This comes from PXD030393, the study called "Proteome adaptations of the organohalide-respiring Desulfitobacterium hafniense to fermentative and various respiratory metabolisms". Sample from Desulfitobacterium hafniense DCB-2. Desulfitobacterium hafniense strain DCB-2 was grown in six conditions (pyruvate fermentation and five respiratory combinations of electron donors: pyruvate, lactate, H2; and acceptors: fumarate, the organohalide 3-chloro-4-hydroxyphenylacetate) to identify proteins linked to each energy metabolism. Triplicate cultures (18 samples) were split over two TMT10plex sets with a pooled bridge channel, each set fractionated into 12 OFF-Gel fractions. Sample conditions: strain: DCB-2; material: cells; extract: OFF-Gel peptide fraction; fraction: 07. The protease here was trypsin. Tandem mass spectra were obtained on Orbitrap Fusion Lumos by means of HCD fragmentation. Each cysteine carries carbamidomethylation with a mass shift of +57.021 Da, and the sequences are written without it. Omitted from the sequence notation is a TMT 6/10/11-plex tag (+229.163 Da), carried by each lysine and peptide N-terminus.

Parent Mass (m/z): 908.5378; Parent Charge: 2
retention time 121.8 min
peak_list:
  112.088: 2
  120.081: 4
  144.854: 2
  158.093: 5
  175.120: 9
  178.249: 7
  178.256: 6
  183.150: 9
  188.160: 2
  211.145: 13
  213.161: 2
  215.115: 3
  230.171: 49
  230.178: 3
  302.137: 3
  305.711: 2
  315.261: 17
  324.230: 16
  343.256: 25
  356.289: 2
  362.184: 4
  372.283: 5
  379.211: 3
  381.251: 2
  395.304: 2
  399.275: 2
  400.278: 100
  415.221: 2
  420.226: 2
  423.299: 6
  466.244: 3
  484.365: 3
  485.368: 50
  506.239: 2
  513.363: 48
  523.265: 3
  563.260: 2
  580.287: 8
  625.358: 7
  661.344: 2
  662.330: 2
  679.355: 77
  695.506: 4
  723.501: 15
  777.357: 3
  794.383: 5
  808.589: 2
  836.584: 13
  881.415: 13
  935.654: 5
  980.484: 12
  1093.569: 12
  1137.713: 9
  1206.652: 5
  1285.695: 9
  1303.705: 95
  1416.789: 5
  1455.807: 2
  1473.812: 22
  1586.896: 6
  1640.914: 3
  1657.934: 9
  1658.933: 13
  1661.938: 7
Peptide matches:
#1 LGIPLLVSDVGGSFGR	secure, 99%
Mods: only the fixed ones | Formula: C80[13C]4H139N20[15N]O23 | Error: +8.4 ppm | Explained intensity: 91% | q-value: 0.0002 | Species: Desulfitobacterium hafniense | Precursor neutral mass: 1815.061 Da | Order not shown by the fragments: F14-G15
Peak identities: immonium R-NH3 = 112.09 | immonium F = 120.08 | y1-NH3 = 158.09 | y1 = 175.12 | internal IP-CO = 183.15 | internal IP = 211.15 | internal LV = 213.16 | y2-NH3 = 215.12 | tag ion = 230.17 | internal VSD = 302.14 | a1 = 315.26 | internal IPL = 324.23 | b1 = 343.26 | y3-NH3 = 362.18 | a2 = 372.28 | y3 = 379.21 | internal GIPL = 381.25 | b2 = 400.28 | internal LVSD = 415.22 | internal PLLV = 423.30 | y4 = 466.24 | a3 = 485.37 | y5-NH3 = 506.24 | b3 = 513.36 | y5 = 523.27 | y6-NH3 = 563.26 | y6 = 580.29 | internal PLLVSD = 625.36 | y7-H2O = 661.34 | y7-NH3 = 662.33 | y7 = 679.36 | a5 = 695.51 | b5 = 723.50 | y8-NH3 = 777.36 | y8 = 794.38 | a6 = 808.59 | b6 = 836.58 | y9 = 881.42 | b7 = 935.65 | y10 = 980.48 | y11 = 1093.57 | b9 = 1137.71 | y12 = 1206.65 | y13-H2O = 1285.70 | y13 = 1303.71 | y14 = 1416.79 | y15-H2O = 1455.81 | y15 = 1473.81